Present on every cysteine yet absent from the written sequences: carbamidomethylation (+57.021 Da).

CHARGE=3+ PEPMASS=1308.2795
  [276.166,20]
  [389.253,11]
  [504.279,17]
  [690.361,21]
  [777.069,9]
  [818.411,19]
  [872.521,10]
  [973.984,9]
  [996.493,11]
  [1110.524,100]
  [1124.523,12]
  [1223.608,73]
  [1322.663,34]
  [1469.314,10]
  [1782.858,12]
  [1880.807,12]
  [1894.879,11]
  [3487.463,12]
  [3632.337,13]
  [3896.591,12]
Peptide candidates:
* IHDEANTTIENQEEVASFLDSQEVIYEQWDITR 90%
Elemental formula: C170H256N44O63; Bonds covered: 9 of 32; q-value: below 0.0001; Organism: Bacillus subtilis; Measured neutral mass: 3921.817 Da; Residues the ladder does not order: I1-E10, N11-E23, Y26-E27, T32-R33
Fragment annotation: y(2) = 276.166, y(3) = 389.253, y(4) = 504.279, y(5) = 690.361, y(6) = 818.411, y(8) = 1110.524, b(10) = 1124.523, y(9) = 1223.608, y(10) = 1322.663

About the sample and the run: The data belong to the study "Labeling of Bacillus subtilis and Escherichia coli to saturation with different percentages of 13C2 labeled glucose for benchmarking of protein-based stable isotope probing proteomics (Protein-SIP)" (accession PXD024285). Species listed for the study: Escherichia coli and Bacillus subtilis subsp. subtilis 6051-HGW. Sample details: strain: ATCC 6051; material: cells; medium: Bacillus minimal medium with glucose; treatment: glucose-2-13C labeling; dose: 0% 13C2 glucose (natural abundance). The peptides come from proteins digested with trypsin. Mass spectrometer Q Exactive Plus, fragmentation HCD.